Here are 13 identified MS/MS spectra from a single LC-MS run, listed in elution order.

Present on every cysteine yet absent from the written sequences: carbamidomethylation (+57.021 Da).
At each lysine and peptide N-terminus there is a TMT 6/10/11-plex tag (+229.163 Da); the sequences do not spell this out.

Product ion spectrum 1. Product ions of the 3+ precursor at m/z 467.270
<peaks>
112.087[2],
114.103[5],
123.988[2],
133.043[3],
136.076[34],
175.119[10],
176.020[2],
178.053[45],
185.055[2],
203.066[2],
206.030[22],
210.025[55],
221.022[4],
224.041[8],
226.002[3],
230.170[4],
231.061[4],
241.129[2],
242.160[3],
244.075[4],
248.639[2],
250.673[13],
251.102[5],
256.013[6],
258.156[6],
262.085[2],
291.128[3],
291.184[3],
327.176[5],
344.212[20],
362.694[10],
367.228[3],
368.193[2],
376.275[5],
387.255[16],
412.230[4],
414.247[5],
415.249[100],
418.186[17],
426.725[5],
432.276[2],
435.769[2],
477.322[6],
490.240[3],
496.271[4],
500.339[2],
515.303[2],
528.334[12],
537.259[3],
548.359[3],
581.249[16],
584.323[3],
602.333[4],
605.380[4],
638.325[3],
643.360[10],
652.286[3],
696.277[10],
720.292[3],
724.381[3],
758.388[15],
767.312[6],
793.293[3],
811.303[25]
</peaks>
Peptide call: HEIDAGATK
Confidence: fairly high
Neutral mass: 1398.788 Da
Order not shown by the fragments: I3-D4
Marked peaks: 376.275 = y1, 477.322 = y2, 548.359 = y3, 605.380 = y4, 367.228 = b1, 496.271 = b2, 248.639 = b2^2+, 724.381 = b4, 362.694 = b4^2+, 426.725 = b6^2+, 230.170 = whole tag

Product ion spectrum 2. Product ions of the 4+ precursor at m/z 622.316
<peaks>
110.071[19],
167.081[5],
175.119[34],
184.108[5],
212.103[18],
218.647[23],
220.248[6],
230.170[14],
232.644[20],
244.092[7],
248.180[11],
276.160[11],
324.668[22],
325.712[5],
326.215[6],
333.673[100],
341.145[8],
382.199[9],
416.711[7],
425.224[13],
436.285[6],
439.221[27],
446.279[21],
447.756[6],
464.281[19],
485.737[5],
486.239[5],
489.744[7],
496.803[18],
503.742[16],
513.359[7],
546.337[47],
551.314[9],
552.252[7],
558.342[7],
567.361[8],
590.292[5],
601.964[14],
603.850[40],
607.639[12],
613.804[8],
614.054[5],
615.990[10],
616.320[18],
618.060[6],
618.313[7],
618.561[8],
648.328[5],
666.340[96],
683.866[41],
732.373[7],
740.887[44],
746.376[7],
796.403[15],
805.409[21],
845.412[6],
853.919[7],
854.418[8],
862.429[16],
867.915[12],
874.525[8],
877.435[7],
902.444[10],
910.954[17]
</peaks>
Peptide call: PHSDPNENCDVTPARPVPVR
Confidence: high
Species: Oceanidesulfovibrio marinus
Neutral mass: 2485.235 Da
Order not shown by the fragments: P1-H2, P13-R15, P16-V19
Marked peaks: 175.119 = y1, 567.361 = y5, 446.279 = y8^2+, 496.803 = y9^2+, 546.337 = y10^2+, 603.850 = y11^2+, 683.866 = y12^2+, 740.887 = y13^2+, 805.409 = y14^2+, 862.429 = y15^2+, 910.954 = y16^2+, 607.639 = y16^3+, 464.281 = b2, 232.644 = b2^2+, 551.314 = b3, 276.160 = b3^2+, 666.340 = b4, 333.673 = b4^2+, 382.199 = b5^2+, 877.435 = b6, 439.221 = b6^2+, 503.742 = b7^2+, 874.525 = y8-NH3, 732.373 = y13-NH3^2+, 796.403 = y14-H2O^2+, 853.919 = y15-NH3^2+, 902.444 = y16-NH3^2+, 648.328 = b4-H2O, 324.668 = b4-H2O^2+, 552.252 = b8-NH3^2+, 436.285 = a2, 618.060 = parent-NH3^4+, 184.108 = int. PN-CO, 212.103 = int. PN, 244.092 = int. NE, 341.145 = int. PNE, 110.071 = imm(H), 230.170 = whole tag, 618.313 = parent-NH3^4+ M+1, 618.561 = parent-NH3^4+ M+2, 854.418 = y15-NH3^2+ M+1

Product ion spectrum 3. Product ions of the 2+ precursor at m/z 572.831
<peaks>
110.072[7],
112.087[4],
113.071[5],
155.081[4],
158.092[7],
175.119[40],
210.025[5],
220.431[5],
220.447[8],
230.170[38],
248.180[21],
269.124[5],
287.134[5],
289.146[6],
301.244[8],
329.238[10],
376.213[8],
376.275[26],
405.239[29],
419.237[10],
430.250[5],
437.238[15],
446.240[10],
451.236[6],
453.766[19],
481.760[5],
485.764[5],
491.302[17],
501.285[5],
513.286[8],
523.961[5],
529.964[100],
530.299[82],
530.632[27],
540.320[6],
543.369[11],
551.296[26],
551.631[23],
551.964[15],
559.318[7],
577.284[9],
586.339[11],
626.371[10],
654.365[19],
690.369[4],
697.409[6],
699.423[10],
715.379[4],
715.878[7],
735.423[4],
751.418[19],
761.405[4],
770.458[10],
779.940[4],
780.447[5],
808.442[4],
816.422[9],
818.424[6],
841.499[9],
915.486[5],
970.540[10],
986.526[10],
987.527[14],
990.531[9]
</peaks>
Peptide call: VQELAAER
Confidence: high
Neutral mass: 1143.647 Da
Order not shown by the fragments: Q2-E3
Marked peaks: 175.119 = y1, 446.240 = y4, 559.318 = y5, 816.422 = y7, 329.238 = b1, 586.339 = b3, 699.423 = b4, 770.458 = b5, 841.499 = b6, 970.540 = b7, 158.092 = y1-NH3, 287.134 = y2-NH3, 301.244 = a1, 112.087 = imm(R-NH3), 230.170 = whole tag

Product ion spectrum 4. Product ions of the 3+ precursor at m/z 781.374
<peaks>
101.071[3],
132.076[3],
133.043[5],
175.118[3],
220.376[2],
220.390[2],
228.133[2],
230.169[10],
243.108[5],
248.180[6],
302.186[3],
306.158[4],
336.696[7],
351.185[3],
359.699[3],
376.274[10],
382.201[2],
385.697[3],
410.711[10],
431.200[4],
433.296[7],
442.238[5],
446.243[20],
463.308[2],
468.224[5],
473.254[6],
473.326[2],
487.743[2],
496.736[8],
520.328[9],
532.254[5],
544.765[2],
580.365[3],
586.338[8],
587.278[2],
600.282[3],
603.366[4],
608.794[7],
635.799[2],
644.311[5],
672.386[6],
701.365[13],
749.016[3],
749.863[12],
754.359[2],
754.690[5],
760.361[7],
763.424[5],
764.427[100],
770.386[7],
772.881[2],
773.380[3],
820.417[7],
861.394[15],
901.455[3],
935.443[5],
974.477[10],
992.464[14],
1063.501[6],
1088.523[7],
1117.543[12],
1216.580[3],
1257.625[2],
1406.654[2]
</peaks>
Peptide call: GADIDCLNQAGNGCM[Oxidation]GSK
Confidence: high
Neutral mass: 2341.100 Da
Order not shown by the fragments: G1-D3, A10-M15
Marked peaks: 376.274 = y1, 463.308 = y2, 520.328 = y3, 473.254 = b3, 586.338 = b4, 701.365 = b5, 861.394 = b6, 974.477 = b7, 1088.523 = b8, 1216.580 = b9, 603.366 = y4-CH4SO, 820.417 = y6-CH4SO, 101.071 = imm(Q), 133.043 = imm(C(cam)), 230.169 = whole tag

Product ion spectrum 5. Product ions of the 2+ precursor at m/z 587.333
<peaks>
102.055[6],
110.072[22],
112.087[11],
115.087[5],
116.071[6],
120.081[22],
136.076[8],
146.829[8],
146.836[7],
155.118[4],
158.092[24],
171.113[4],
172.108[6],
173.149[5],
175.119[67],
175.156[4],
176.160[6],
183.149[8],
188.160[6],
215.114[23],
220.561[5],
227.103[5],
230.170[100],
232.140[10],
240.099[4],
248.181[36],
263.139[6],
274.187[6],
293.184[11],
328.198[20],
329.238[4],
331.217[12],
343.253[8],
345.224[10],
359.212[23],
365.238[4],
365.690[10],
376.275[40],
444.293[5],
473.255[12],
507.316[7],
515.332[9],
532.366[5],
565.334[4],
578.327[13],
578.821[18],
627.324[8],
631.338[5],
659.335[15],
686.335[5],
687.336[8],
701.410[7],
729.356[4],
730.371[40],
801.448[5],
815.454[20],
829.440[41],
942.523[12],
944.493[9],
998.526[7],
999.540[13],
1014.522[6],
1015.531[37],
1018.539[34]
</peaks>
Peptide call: ENWAVLGR
Confidence: high
Neutral mass: 1172.651 Da
Order not shown by the fragments: none
Marked peaks: 175.119 = y1, 232.140 = y2, 345.224 = y3, 444.293 = y4, 515.332 = y5, 701.410 = y6, 815.454 = y7, 359.212 = b1, 473.255 = b2, 659.335 = b3, 730.371 = b4, 829.440 = b5, 942.523 = b6, 999.540 = b7, 158.092 = y1-NH3, 215.114 = y2-NH3, 328.198 = y3-NH3, 331.217 = a1, 631.338 = a3, 801.448 = a5, 578.327 = parent-H2O^2+, 578.821 = parent-NH3^2+, 171.113 = int. AV, 102.055 = imm(E), 112.087 = imm(R-NH3), 230.170 = whole tag

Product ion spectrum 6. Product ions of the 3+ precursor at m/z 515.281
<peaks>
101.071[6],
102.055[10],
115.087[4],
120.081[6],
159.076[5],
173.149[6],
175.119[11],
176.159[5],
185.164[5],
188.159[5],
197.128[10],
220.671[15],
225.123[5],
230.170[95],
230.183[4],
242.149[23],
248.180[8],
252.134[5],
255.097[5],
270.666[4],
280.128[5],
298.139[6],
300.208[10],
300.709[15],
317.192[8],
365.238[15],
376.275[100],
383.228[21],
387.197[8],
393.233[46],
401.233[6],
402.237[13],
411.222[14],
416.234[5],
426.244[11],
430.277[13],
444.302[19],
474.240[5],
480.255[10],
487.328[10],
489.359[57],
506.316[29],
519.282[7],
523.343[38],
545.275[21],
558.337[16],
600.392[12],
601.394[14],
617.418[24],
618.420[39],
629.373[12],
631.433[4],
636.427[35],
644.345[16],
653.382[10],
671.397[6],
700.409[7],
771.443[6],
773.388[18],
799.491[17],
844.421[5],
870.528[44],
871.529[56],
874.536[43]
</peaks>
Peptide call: EDAVEAAAQLAAR
Confidence: fairly high
Species: Oceanidesulfovibrio marinus
Neutral mass: 1542.821 Da
Order not shown by the fragments: E1-D2
Marked peaks: 175.119 = y1, 317.192 = y3, 430.277 = y4, 558.337 = y5, 629.373 = y6, 700.409 = y7, 771.443 = y8, 474.240 = b2, 545.275 = b3, 644.345 = b4, 773.388 = b5, 844.421 = b6, 101.071 = imm(Q), 102.055 = imm(E), 230.170 = whole tag

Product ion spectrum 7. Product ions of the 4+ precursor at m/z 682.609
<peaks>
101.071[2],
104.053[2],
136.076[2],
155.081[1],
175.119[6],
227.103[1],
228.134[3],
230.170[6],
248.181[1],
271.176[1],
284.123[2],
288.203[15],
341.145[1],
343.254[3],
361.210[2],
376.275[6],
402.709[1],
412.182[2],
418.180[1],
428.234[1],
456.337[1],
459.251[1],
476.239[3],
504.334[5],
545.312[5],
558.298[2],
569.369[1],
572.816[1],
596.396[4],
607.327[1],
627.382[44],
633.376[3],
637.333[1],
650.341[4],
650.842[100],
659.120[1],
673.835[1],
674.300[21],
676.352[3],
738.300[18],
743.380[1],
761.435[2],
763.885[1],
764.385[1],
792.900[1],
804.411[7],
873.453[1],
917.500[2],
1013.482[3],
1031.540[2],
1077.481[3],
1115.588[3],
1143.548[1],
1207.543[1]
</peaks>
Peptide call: VTDMQLNLGPGEQPEQQEQK
Confidence: fairly high
Species: Oceanidesulfovibrio marinus
Neutral mass: 2726.407 Da
Order not shown by the fragments: V1-D3, L8-G9, P10-Q13, P14-Q16
Marked peaks: 376.275 = y1, 504.334 = y2, 633.376 = y3, 761.435 = y4, 1115.588 = y7, 558.298 = y7^2+, 763.885 = y11^2+, 545.312 = b3, 676.352 = b4, 804.411 = b5, 917.500 = b6, 1031.540 = b7, 101.071 = imm(Q), 104.053 = imm(M), 230.170 = whole tag, 764.385 = y11^2+ M+1

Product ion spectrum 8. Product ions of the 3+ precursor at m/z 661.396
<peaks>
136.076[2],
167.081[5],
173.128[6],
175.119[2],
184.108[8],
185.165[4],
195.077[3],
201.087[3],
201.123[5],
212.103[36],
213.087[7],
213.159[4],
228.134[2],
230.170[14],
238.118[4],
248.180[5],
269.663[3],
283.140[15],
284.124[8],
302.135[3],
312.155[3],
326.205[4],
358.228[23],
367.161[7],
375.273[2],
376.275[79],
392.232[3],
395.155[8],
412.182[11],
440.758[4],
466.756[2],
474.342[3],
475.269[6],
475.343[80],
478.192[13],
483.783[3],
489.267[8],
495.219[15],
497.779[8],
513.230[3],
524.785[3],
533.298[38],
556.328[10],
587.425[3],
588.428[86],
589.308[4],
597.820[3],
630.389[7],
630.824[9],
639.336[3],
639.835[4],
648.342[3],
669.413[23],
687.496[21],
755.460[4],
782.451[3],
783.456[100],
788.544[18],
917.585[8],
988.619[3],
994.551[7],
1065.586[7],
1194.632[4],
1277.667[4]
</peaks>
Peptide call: QPTLNPNAETVLVK
Confidence: high
Neutral mass: 1981.166 Da
Order not shown by the fragments: P2-T3, P6-N7
Marked peaks: 376.275 = y1, 475.343 = y2, 588.428 = y3, 687.496 = y4, 788.544 = y5, 917.585 = y6, 988.619 = y7, 358.228 = b1, 556.328 = b3, 669.413 = b4, 783.456 = b5, 994.551 = b7, 1065.586 = b8, 1194.632 = b9, 1277.667 = b10-H2O, 755.460 = a5, 173.128 = int. TV-CO, 184.108 = int. NP-CO, 185.165 = int. VL-CO, 201.087 = int. AE, 201.123 = int. TV, 212.103 = int. NP, 213.159 = int. VL, 228.134 = int. LN, 283.140 = int. PNA, 284.124 = int. AET-H2O, 302.135 = int. AET, 412.182 = int. PNAE, 513.230 = int. PNAET, 230.170 = whole tag

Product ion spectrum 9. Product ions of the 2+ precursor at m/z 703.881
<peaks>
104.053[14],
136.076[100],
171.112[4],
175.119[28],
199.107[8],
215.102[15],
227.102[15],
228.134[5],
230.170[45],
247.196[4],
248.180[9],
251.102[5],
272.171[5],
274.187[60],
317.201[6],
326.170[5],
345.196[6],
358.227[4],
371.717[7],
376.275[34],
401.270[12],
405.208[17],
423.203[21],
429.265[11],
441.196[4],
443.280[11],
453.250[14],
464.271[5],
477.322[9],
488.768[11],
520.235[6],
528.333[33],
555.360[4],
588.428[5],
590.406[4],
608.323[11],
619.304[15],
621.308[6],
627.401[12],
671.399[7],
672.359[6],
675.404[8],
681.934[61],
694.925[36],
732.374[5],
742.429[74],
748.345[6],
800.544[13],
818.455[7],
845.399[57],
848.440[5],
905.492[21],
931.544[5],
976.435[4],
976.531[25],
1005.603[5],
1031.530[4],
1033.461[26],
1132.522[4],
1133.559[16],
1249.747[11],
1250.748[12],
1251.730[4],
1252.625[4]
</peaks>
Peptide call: DFELNVADVR
Confidence: fairly high
Species: Oceanidesulfovibrio marinus
Neutral mass: 1405.747 Da
Order not shown by the fragments: F2-E3, L4-N5, V6-D8
Marked peaks: 175.119 = y1, 274.187 = y2, 345.196 = b1, 621.308 = b3, 848.440 = b5, 1133.559 = b8, 317.201 = a1, 464.271 = a2, 230.170 = whole tag
Likely co-fragmented peptide: SFGSPIITK, charge 2, m/z 704.43; its peaks: 376.275 = y1, 477.322 = y2, 590.406 = y3, 608.323 = b4, 800.544 = y5, 818.455 = b6, 931.544 = b7

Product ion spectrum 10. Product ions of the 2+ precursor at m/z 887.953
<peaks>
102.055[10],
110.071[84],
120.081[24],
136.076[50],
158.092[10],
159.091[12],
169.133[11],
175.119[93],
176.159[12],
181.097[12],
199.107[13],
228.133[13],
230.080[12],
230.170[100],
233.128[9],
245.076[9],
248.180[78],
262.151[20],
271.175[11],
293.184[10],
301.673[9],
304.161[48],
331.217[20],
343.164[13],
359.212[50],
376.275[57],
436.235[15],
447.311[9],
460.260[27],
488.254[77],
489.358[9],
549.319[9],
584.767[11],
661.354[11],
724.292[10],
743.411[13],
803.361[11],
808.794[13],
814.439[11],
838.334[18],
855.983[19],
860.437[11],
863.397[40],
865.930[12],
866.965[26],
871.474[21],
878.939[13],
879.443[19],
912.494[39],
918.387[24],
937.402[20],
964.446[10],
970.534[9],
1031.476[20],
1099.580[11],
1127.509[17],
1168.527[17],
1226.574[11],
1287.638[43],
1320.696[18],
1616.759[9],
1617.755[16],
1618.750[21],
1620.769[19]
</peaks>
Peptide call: EEPYDTYVFNLR
Confidence: fairly high
Neutral mass: 1773.891 Da
Order not shown by the fragments: P3-D5, F9-L11
Marked peaks: 175.119 = y1, 549.319 = y4, 912.494 = y7, 1287.638 = y10, 359.212 = b1, 488.254 = b2, 863.397 = b5, 964.446 = b6, 1127.509 = b7, 1226.574 = b8, 158.092 = y1-NH3, 271.175 = y2-NH3, 331.217 = a1, 460.260 = a2, 878.939 = parent-H2O^2+, 102.055 = imm(E), 120.081 = imm(F), 136.076 = imm(Y), 230.170 = whole tag, 879.443 = parent-H2O^2+ M+1

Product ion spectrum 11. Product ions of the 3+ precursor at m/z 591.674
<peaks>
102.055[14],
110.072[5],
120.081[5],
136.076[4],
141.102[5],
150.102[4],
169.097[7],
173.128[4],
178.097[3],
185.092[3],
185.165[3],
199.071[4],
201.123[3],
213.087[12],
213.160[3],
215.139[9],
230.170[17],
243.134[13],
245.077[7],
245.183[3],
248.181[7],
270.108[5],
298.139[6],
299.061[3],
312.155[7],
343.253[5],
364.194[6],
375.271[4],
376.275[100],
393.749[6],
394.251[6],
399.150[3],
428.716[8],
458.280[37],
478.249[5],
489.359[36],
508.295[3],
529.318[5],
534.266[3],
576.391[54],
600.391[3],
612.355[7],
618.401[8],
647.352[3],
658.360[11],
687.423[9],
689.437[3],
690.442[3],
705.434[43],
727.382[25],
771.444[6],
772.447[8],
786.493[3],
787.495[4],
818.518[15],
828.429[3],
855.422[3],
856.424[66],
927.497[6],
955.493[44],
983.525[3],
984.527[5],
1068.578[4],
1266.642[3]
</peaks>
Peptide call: LDPGDEVIESIK
Confidence: high
Species: Oceanidesulfovibrio marinus
Neutral mass: 1772.000 Da
Order not shown by the fragments: P3-G4
Marked peaks: 376.275 = y1, 489.359 = y2, 245.183 = y2^2+, 576.391 = y3, 705.434 = y4, 818.518 = y5, 343.253 = b1, 458.280 = b2, 612.355 = b4, 727.382 = b5, 856.424 = b6, 955.493 = b7, 1068.578 = b8, 687.423 = y4-H2O, 1266.642 = b10-H2O, 828.429 = a6, 927.497 = a7, 173.128 = int. SI-CO, 185.092 = int. DP-CO, 185.165 = int. VI-CO, 201.123 = int. SI, 213.087 = int. DP, 213.160 = int. VI, 215.139 = int. IE-CO, 243.134 = int. IE, 245.077 = int. DE, 270.108 = int. DPG, 399.150 = int. PGDE, 102.055 = imm(E), 230.170 = whole tag

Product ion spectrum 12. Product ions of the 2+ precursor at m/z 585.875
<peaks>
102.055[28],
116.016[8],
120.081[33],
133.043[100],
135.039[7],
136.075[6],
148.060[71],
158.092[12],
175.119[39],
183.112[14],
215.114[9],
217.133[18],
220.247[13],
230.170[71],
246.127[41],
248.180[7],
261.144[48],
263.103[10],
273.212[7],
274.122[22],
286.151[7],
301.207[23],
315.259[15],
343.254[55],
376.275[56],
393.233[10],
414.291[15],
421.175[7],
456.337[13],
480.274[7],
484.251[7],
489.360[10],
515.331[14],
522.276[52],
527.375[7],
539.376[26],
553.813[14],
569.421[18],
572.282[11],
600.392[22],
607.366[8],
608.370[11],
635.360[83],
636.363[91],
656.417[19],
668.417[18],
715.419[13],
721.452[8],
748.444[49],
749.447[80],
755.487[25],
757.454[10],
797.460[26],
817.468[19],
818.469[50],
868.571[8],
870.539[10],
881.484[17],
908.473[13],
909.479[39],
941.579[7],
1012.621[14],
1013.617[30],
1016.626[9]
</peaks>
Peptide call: ALLEVIAGR
Confidence: fairly high
Species: Oceanidesulfovibrio marinus
Neutral mass: 1169.735 Da
Order not shown by the fragments: A7-G8
Marked peaks: 175.119 = y1, 515.331 = y5, 757.454 = y7, 870.539 = y8, 301.207 = b1, 414.291 = b2, 527.375 = b3, 656.417 = b4, 755.487 = b5, 868.571 = b6, 158.092 = y1-NH3, 215.114 = y2-NH3, 286.151 = y3-NH3, 273.212 = a1, 102.055 = imm(E), 230.170 = whole tag

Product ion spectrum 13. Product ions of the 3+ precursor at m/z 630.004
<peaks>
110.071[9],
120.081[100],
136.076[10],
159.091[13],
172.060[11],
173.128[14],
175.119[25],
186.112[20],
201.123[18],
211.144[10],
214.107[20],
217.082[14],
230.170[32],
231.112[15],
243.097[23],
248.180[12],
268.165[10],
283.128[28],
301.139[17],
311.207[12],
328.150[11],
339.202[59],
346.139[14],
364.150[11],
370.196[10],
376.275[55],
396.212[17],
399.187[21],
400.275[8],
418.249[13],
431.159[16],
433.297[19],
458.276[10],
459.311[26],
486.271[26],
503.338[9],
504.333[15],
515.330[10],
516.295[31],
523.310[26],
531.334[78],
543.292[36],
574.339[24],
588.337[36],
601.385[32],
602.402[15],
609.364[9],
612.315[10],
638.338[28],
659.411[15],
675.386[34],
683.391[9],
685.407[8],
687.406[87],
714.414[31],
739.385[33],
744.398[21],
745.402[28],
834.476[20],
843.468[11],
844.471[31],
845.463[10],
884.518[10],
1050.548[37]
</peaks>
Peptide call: GIMGVFTDVTDM[Oxidation]K
Confidence: high
Species: Oceanidesulfovibrio marinus
Neutral mass: 1886.990 Da
Order not shown by the fragments: G1-I2, M3-G4, T7-D8
Marked peaks: 376.275 = y1, 523.310 = y2, 638.338 = y3, 739.385 = y4, 370.196 = y4^2+, 400.275 = b2, 588.337 = b4, 687.406 = b5, 834.476 = b6, 1050.548 = b8, 459.311 = y2-CH4SO, 574.339 = y3-CH4SO, 675.386 = y4-CH4SO, 659.411 = a5, 346.139 = int. FTD-H2O, 364.150 = int. FTD, 120.081 = imm(F), 230.170 = whole tag

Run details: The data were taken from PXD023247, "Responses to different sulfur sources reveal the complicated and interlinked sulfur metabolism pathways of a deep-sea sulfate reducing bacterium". The biological material was derived from Oceanidesulfovibrio marinus. Sample conditions: run type: fraction series; strain: CS1; material: cells. The digestion used trypsin. Fragment spectra were generated by HCD and measured on Q Exactive Plus.